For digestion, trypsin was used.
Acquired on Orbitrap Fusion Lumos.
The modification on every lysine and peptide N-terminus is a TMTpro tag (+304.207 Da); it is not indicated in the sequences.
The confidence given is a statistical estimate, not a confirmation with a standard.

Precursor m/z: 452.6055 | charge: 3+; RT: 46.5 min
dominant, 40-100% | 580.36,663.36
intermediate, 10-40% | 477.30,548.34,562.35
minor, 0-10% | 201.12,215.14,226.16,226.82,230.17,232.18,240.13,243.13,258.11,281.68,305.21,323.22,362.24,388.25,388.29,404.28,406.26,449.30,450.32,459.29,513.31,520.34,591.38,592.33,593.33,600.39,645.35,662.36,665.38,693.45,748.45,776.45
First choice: TAADIEK, 99%
Molecular formula: C47[13C]14H104N10[15N]4O19
Theoretical neutral mass: 1354.7953 Da
Share of listed intensity explained: 84%
Backbone bonds with an ion: 6 of 6
Order not fixed by the main ion series: none
Fragment annotation: {"226.16": "y(1)++", "580.36": "y(2)", "693.45": "y(3)", "406.26": "b(1)", "477.30": "b(2)", "548.34": "b(3)", "663.36": "b(4)", "776.45": "b(5)", "562.35": "y(2)-H2O", "281.68": "y(2)-H2O++", "459.29": "b(2)-H2O", "645.35": "b(4)-H2O", "449.30": "a(2)", "520.34": "a(3)", "748.45": "a(5)", "215.14": "internal-IE-CO", "243.13": "internal-IE", "258.11": "internal-AAD", "305.21": "whole tag"}